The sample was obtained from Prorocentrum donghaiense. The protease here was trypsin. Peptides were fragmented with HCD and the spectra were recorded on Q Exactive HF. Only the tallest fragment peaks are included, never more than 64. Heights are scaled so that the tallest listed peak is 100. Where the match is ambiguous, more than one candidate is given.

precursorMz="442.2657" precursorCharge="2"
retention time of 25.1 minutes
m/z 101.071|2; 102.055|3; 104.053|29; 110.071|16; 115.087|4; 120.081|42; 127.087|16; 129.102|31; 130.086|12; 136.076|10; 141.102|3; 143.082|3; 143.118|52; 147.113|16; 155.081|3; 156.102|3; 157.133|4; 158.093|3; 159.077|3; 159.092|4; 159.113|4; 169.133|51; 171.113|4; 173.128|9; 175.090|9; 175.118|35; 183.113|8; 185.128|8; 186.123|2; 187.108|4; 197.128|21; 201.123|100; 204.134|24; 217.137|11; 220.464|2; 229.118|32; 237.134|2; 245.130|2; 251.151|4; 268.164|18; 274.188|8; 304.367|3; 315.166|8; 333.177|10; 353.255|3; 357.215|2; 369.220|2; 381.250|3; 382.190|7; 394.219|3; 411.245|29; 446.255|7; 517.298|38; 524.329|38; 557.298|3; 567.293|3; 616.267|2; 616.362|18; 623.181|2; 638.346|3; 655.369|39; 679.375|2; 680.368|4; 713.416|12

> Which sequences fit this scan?
GIPVALEGK, 99%

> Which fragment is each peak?
y1+ 147.113
y2+ 204.134
y3+ 333.177
y4+ 446.255
y5+ 517.298
y6+ 616.362
y7+ 713.416
y7++ 357.215
b2+ 171.113
b3+ 268.164
y1-H2O+ 129.102
y1-NH3+ 130.086
y2-H2O+ 186.123
y2-NH3+ 187.108
y3-H2O+ 315.166
a2+ 143.118
internal IPVA 381.250
immonium E 102.055

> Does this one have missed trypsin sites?
Zero.

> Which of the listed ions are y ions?
y1, y2, y3, y4, y5, y6 and y7.